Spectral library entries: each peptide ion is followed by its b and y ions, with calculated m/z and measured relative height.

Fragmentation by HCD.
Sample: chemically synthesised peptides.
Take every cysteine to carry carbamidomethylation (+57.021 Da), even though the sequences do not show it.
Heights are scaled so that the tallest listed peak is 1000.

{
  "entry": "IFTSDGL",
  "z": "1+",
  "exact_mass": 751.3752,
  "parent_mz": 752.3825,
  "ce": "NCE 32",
  "mass_to_charge": [132.102,189.123,261.160,304.150,362.207,391.182,492.230,564.266,621.288,639.298],
  "relInt": [90,280,1000,300,330,180,250,60,150,60],
  "ion": ["y1","y2","b2","y3","b3","y4","y5","b5","b6","y6"]
}

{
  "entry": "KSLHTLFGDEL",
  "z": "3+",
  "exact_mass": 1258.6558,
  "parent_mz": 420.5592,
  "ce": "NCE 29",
  "mass_to_charge": [132.102,216.134,233.642,284.166,329.218,340.708,414.242,442.753,466.277,500.267,564.788,567.325,680.409,827.477,884.499,999.526],
  "relInt": [1000,20,20,80,50,120,220,100,220,840,130,120,240,80,40,330],
  "ion": ["y1","b2","b4 2+","b5 2+","b3","b6 2+","b7 2+","b8 2+","b4","b9 2+","b10 2+","b5","b6","b7","b8","b9"]
}

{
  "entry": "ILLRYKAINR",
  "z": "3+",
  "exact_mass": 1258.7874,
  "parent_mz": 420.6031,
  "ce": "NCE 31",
  "mass_to_charge": [175.119,227.175,289.162,402.246,460.775,473.283,517.317,543.345,573.859,601.378,764.441,787.519],
  "relInt": [130,30,40,50,50,120,810,40,1000,10,30,10],
  "ion": ["y1","b2","y2","y3","y7 2+","y4","y8 2+","b9 2+","y9 2+","y5","y6","b6"]
}

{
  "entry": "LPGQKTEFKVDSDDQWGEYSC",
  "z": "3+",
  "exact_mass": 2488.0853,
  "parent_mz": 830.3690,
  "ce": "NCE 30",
  "mass_to_charge": [179.048,211.144,266.081,396.224,429.144,515.290,524.319,564.824,615.208,622.338,625.367,723.367,754.409,780.881,801.287,844.910,901.478,937.950,966.460,1029.573,1030.982,1112.513,1128.641,1156.029,1243.668],
  "relInt": [990,40,1000,40,230,30,60,30,40,40,10,30,40,90,50,230,70,160,150,20,370,140,20,40,30],
  "ion": ["y1","b2","y2","b4","y3","b9 2+","b5","b10 2+","y5","b11 2+","b6","b13 2+","b7","b14 2+","y6","b15 2+","b8","b16 2+","b17 2+","b9","b18 2+","b19 2+","b10","b20 2+","b11"]
}

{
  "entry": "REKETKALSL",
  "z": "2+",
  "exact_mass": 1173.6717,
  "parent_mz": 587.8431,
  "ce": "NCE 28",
  "mass_to_charge": [132.102,219.134,332.218,386.719,422.238,478.780,522.296,543.289,772.431,843.468,956.552],
  "relInt": [30,160,50,120,200,1000,710,70,180,180,70],
  "ion": ["y1","y2","y3","b6 2+","b7 2+","b8 2+","b9 2+","b4","b6","b7","b8"]
}

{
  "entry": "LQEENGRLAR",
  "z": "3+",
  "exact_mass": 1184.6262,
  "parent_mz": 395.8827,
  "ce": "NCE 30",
  "mass_to_charge": [175.119,242.150,246.156,286.685,343.706,359.240,408.228,472.749,536.778],
  "relInt": [130,60,50,40,170,70,220,1000,710],
  "ion": ["y1","b2","y2","y5 2+","y6 2+","y3","y7 2+","y8 2+","y9 2+"]
}